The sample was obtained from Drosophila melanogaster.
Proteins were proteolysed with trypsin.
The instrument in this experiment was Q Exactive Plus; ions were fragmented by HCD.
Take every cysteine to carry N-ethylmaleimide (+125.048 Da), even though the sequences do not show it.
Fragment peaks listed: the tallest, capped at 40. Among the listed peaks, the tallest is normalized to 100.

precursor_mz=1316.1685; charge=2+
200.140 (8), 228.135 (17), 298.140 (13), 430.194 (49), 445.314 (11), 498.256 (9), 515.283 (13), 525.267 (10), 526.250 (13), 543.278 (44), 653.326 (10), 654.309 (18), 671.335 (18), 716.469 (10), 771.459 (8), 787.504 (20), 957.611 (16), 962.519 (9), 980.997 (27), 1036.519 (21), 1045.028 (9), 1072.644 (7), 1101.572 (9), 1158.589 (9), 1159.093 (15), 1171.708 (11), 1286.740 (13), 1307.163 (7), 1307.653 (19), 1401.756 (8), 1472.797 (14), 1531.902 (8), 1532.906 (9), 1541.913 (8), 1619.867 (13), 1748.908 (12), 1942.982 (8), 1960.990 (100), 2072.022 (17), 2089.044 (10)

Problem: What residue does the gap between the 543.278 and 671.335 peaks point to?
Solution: The interval measures 128.057 and matches glutamine (Q), residue mass 128.059.

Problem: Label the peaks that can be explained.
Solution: 445.31 -> y4, 716.47 -> y7 +SAL, 787.50 -> y8 +A, 957.61 -> y10 +AV, 1072.64 -> y11 +D, 1171.71 -> y12 +V, 1286.74 -> y13 +D, 1401.76 -> y14 +D, 1472.80 -> y15 +A, 1619.87 -> y16 +F, 1748.91 -> y17 +E, 1960.99 -> y19 +PD, 981.00 -> y19^2, 2089.04 -> y20 +Q, 1045.03 -> y20^2, 1101.57 -> y21^2 +I, 1158.59 -> y22^2 +N, 430.19 -> b4, 543.28 -> b5 +I, 671.34 -> b6 +Q, 1942.98 -> y19-H2O, 2072.02 -> y20-NH3, 1036.52 -> y20-NH3^2, 298.14 -> b3-H2O, 525.27 -> b5-H2O, 526.25 -> b5-NH3, 653.33 -> b6-H2O, 654.31 -> b6-NH3, 515.28 -> a5, 1307.16 -> parent-H2O^2, 1307.65 -> parent-NH3^2, 200.14 -> internal-IN-CO, 228.14 -> internal-IN, 1159.09 -> y22^2 isotope

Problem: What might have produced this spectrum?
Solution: DSINIQPDEFADDVDAVASALGLKK
How sure: 99%

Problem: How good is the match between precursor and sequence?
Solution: Calculated m/z 1316.1610 implies an error of +5.7 ppm.

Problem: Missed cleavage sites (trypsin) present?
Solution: Cleavage did not occur after K24; the total is 1.

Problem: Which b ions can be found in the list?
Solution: b4, b5 and b6.